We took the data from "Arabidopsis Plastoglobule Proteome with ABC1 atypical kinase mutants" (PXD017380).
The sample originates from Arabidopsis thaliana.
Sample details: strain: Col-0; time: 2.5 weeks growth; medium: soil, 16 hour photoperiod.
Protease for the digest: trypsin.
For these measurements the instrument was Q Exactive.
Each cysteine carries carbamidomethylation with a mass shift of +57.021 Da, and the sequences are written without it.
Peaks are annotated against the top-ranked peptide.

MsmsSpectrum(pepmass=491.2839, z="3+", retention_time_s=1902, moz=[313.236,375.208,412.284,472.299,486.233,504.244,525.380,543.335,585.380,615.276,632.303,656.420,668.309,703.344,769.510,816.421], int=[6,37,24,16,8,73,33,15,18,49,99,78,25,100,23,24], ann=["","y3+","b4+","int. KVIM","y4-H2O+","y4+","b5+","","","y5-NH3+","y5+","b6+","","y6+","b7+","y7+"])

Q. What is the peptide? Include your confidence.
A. AIKVIMLAQEEAR (confidence 0.99)

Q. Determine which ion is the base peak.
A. Ion: y6+. m/z: 703.344. Corresponds to the last 6 residues (AQEEAR), charge 1+.